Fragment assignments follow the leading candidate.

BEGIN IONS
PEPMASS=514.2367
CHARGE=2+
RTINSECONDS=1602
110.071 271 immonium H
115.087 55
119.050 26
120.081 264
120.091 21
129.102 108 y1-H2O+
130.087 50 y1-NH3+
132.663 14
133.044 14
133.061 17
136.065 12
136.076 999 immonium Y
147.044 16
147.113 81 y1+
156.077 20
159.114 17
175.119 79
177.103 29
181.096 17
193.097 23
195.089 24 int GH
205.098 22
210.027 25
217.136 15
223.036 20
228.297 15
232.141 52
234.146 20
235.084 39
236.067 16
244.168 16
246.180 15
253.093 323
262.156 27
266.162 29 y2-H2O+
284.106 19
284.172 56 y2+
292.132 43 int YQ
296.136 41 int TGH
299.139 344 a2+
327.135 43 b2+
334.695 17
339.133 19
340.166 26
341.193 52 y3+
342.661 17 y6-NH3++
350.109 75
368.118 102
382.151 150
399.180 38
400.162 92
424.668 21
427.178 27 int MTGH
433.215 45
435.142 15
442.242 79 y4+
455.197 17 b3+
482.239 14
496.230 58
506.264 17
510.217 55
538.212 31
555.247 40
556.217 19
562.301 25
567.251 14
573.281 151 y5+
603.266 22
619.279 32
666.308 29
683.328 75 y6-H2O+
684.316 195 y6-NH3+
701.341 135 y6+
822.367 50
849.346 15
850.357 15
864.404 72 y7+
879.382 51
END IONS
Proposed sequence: YYQMTGHK [high]
Chemical formula: C46H66N12O13S
Calculated mass: 1026.4593 Da
Error: -0.4 ppm
Matched intensity: 55%
Protein: deoxyribose-phosphate aldolase (A0A8R2AQK8)
Measured neutral mass: 1026.459 Da

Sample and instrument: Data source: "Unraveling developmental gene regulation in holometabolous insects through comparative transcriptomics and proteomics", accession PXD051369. The biological source of the sample is Bombyx mori. Recorded for this sample: material: whole animal; time: egg, freshly laid (white); stage: egg. The digest was prepared with trypsin. These are HCD spectra acquired on Orbitrap Exploris 480.